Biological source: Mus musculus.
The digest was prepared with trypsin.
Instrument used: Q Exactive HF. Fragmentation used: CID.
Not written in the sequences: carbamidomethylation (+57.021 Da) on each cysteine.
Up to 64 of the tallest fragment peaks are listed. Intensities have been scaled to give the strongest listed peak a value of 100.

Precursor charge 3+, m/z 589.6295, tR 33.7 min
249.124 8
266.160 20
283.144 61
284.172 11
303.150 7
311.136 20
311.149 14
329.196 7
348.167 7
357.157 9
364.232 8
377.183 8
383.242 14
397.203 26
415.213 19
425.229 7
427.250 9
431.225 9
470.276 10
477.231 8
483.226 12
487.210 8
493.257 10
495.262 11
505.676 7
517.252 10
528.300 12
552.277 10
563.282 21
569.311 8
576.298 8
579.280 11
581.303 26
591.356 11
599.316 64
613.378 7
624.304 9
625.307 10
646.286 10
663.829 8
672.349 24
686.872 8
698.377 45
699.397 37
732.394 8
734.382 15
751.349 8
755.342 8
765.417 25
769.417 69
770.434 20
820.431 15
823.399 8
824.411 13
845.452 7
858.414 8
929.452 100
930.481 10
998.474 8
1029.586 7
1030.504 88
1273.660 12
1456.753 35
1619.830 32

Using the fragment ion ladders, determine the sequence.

The precursor has m/z 589.6295 and charge 3+, which gives a neutral mass of 1765.867 Da.

y ladder (C-terminus first), start = water + proton (19.018):
y2 284.172: +265.154 = perhaps H + K (order unknown)
y3 383.242: +99.070 = V
y4 470.276: +87.034 = S
y5 599.316: +129.040 = E
y6 698.377: +99.061 = V
y7 769.417: +71.040 = A
y8 929.452: +160.035 = C(+57.02)
y9 1030.504: +101.052 = T
y 1456.753: +426.249 = a gap of unknown composition
y 1619.830: +163.077 = Y
Subtract the last y ion from the whole peptide (MH+): 147.04 = F

The b ladder begins at 1.007 (a proton) and is read from the N-terminus:
b2 311.136: +310.129 = perhaps F + Y (order unknown)
b4 495.262: +184.126 = perhaps A + L/I (order unknown)
b5 624.304: +129.042 = E
b 998.474: +374.170 = a gap of unknown composition

The complement of y 1030.504 lies 113.07 from b 624.304: L/I

Partial sequence: FY{184.126}ELTCAVESV{265.154}. Read L as L or I.

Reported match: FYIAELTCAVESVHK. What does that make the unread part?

IA weighs 184.121, for the gap of 184.126.
HK weighs 265.154, for the gap of 265.154.
Total: 1765.871 Da calculated, 1765.867 Da from the precursor.

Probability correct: 99%
Fragment annotation: 284.172 (y2+), 383.242 (y3+), 470.276 (y4+), 599.316 (y5+), 698.377 (y6+), 769.417 (y7+), 929.452 (y8+), 1030.504 (y9+), 1456.753 (y13+), 1619.830 (y14+), 311.136 (b2+), 495.262 (b4+), 624.304 (b5+), 998.474 (b8+), 266.160 (y2-H2O+), 581.303 (y5-H2O+), 563.282 (y10-H2O++), 663.829 (y12-NH3++), 820.431 (b7-H2O+), 283.144 (a2+)